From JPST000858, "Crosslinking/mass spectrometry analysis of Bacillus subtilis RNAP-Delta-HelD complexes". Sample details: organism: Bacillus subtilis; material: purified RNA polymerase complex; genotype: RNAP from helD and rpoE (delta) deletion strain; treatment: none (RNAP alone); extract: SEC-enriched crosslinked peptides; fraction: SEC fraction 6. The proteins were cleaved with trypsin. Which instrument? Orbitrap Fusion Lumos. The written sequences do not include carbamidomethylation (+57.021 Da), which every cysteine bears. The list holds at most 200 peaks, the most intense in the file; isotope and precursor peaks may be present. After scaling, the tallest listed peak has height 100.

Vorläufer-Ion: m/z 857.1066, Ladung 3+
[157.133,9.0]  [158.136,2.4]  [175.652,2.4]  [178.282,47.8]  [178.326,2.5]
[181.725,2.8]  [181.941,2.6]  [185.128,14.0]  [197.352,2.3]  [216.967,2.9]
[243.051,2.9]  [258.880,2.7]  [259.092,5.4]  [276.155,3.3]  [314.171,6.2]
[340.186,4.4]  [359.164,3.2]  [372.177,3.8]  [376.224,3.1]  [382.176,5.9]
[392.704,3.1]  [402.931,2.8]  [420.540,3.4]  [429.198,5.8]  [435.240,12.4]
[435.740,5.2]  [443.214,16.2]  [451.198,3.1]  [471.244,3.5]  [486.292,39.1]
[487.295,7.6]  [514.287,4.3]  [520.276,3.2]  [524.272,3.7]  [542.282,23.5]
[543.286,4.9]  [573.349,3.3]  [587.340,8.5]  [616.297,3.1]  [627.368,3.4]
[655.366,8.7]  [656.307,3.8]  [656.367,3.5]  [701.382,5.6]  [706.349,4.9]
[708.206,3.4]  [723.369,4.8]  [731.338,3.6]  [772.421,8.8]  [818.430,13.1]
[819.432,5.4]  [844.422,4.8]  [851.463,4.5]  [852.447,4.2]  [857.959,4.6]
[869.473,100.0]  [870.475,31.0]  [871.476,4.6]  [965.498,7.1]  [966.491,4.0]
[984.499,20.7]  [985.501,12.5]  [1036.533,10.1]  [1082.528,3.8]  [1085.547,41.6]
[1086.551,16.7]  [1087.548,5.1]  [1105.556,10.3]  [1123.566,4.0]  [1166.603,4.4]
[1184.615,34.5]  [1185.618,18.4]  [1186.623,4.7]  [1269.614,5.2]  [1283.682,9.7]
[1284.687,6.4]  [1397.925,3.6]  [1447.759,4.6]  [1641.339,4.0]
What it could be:
- ALEEVIYFASYVVTDPANTPLEK (confident, 99%)
Modifications: none
Chemical formula: C119H181N25O38
Mass error: -0.8 ppm
Explained intensity: 79%
Cleavages seen: 19 of 22
Observed mass: 2568.298 Da
Matched peaks: y2 at 276.16, y4 at 486.29, y5 at 587.34, y6 at 701.38, y7 at 772.42, y8 at 869.47, y8++ at 435.24, y9 at 984.50, y10 at 1085.55, y11 at 1184.62, y12 at 1283.68, b2 at 185.13, b3 at 314.17, b4 at 443.21, b5 at 542.28, b6 at 655.37, b7 at 818.43, b8 at 965.50, b9 at 1036.53, b10 at 1123.57, y8-H2O at 851.46, y8-NH3 at 852.45, y11-H2O at 1166.60, b5-H2O at 524.27, b10-H2O at 1105.56, a2 at 157.13, a5 at 514.29, a6 at 627.37, internal EE at 259.09, internal PLE at 340.19, internal LEE at 372.18, internal VIY at 376.22, internal YFA at 382.18, internal LEEV at 471.24, a2 iso1 at 158.14, y8++ iso1 at 435.74, y4 iso1 at 487.30, b5 iso1 at 543.29, b6 iso1 at 656.37, b7 iso1 at 819.43, y8 iso1 at 870.48, y8 iso2 at 871.48, y9 iso1 at 985.50, y10 iso1 at 1086.55, y10 iso2 at 1087.55, y11 iso1 at 1185.62, y11 iso2 at 1186.62, y12 iso1 at 1284.69